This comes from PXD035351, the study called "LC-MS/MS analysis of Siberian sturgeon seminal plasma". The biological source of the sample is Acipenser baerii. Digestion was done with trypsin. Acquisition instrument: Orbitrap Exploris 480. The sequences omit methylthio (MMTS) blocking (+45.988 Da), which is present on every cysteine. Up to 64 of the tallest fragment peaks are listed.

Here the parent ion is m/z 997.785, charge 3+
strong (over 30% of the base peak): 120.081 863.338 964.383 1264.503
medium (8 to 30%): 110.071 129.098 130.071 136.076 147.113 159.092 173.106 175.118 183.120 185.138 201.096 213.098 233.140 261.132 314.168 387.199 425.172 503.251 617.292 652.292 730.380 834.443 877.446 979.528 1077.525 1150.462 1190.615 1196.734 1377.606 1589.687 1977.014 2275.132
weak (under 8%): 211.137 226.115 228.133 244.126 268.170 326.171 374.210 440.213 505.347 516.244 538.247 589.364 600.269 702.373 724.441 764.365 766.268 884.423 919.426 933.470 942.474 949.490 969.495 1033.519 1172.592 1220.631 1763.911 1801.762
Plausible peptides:
1. EAIFPYLENIPDPDINWTPCTEPDR (near certain, 99%)
Modifications: only the fixed ones
Molecular formula: C134H195N31O43S2
Theoretical neutral mass: 2990.3466 Da
Bond coverage: 14 of 24
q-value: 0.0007
Source protein: Pantetheinase (EOD39_10749, A0A662YUQ4)
Residues: 692-716
Neutral mass: 2990.333 Da
Residues whose order the peaks leave open: E1-I3, F4-L7, E8-N9, P11-D12, P13-D14, P19-C20, P23-D24
Peak annotations:
| m/z | ion |
|---|---|
| 120.081 | Imm-F |
| 136.076 | Imm-Y |
| 159.092 | Imm-W |
| 175.118 | y1 |
| 228.133 | int(NI) |
| 314.168 | b3 |
| 326.171 | int(IPD) |
| 374.210 | int(PYL) |
| 387.199 | y3 |
| 440.213 | int(NIPD) |
| 503.251 | int(PYLE) |
| 516.244 | y4 |
| 538.247 | int(PDPDI) |
| 600.269 | y5-17 |
| 617.292 | y5 |
| 652.292 | int(PDPDIN) |
| 730.380 | int(PYLENI) |
| 834.443 | b7 |
| 863.338 | y7 |
| 964.383 | y8 |
| 1077.525 | b9 |
| 1150.462 | y9 |
| 1172.592 | b10-18 |
| 1190.615 | b10 |
| 1264.503 | y10 |
| 1377.606 | y11 |
| 1589.687 | y13 |
| 1801.762 | y15 |